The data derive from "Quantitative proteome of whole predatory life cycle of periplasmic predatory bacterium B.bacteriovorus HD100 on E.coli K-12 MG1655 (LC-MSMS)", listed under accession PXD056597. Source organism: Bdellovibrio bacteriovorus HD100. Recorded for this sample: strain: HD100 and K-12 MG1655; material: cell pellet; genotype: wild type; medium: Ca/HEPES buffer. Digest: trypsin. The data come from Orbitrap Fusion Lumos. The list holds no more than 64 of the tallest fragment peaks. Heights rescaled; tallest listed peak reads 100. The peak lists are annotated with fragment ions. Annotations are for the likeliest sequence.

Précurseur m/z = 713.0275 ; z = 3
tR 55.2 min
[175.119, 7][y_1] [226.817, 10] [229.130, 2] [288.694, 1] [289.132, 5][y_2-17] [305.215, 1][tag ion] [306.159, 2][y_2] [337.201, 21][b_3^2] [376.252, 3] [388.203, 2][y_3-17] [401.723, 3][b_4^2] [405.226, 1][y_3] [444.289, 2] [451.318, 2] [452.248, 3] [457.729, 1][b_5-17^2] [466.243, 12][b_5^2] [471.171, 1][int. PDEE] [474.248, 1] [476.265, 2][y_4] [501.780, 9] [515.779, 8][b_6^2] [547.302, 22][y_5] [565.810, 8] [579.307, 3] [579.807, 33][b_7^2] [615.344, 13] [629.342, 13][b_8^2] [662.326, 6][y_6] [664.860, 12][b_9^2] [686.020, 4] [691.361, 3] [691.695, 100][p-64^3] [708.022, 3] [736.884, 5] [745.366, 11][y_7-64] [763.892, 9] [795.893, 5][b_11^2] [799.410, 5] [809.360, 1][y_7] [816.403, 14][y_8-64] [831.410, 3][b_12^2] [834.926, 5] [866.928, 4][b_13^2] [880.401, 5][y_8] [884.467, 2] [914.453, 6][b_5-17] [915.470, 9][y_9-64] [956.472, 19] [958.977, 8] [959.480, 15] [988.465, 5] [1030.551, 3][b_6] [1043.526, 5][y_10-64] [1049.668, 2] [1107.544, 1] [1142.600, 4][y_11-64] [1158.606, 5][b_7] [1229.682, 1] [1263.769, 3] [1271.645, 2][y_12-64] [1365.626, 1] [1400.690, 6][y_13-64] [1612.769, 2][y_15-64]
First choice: [+304.2071]-RPDEEVQVAM[+15.9949]DAAVMR, firm, 99%
Molecular formula: C82[13C]7H150N24[15N]2O30S2; Mass error: -1.0 ppm; Intensity explained: 69%; Backbone bonds with an ion: 13 of 15; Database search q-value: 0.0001; Measured neutral mass: 2136.061 Da; Order not shown by the fragments: R1-D3